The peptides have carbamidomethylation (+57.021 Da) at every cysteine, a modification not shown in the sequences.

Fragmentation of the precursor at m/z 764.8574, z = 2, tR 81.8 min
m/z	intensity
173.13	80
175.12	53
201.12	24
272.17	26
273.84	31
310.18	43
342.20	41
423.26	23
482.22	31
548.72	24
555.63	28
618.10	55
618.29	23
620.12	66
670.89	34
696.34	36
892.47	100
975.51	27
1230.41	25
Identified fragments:
- y1, 175.12
- y2, 272.17
- y5, 696.34
- y7, 892.47
- b2, 201.12
- a2, 173.13
ID: TVSSDM[Oxidation]PVFYNPR [probable, 90%]
Mods: oxidation on M6; Theoretical neutral mass: 1527.7028 Da; Intensity explained: 41%; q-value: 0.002; Protein's organism: Aquifex aeolicus; Observed mass: 1527.700 Da; Order not fixed by the main ion series: T1-V2, S3-M6, P7-V8, F9-N11

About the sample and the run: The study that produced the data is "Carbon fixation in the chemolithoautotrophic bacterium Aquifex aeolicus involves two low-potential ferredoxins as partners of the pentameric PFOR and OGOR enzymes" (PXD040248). Source species: Aquifex aeolicus. Sample conditions: strain: VF5; material: cells; medium: SME mineral medium with thiosulfate under H2/CO2; time: late exponential phase; extract: total protein extract (5% SDS), S-Trap digestion. Digestion protease: trypsin. Acquisition details: instrument Q Exactive, fragmentation HCD.